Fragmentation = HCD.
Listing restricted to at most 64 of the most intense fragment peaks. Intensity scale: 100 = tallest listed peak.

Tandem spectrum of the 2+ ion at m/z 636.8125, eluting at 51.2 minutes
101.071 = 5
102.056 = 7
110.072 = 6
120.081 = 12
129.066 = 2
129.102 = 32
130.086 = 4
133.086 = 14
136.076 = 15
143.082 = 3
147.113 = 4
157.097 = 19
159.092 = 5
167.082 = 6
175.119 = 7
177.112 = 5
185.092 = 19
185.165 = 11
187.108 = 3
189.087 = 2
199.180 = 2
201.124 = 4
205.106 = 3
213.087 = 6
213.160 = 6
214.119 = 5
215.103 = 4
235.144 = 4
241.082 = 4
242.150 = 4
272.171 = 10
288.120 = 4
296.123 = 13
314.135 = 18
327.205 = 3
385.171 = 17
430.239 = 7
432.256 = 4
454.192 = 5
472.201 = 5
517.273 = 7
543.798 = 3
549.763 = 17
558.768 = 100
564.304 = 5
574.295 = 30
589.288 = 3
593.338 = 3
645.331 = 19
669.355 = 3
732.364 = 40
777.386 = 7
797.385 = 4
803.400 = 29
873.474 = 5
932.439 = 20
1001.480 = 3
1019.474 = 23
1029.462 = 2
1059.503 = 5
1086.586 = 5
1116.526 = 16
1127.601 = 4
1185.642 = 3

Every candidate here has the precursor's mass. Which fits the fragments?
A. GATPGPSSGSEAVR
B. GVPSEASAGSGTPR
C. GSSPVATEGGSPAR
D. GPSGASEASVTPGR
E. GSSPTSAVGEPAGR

Option B. Matched b and y ions: 2 for A, 13 for B, 2 for C, 2 for D and 1 for E.

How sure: almost certain, 99%
Labelled peaks: 175.119 y1 | 272.171 y2 | 430.239 y4 | 517.273 y5 | 574.295 y6 | 645.331 y7 | 732.364 y8 | 803.400 y9 | 932.439 y10 | 1019.474 y11 | 1116.526 y12 | 558.768 y12^2 | 157.097 b2 | 549.763 y12-H2O^2 | 129.102 a2 | 101.071 int(AG-CO) | 129.066 int(AG) | 167.082 int(PS-H2O) | 185.092 int(PS) | 288.120 int(SEA) | 296.123 int(PSE-H2O) | 314.135 int(PSE) | 385.171 int(PSEA) | 472.201 int(PSEAS) | 102.056 imm E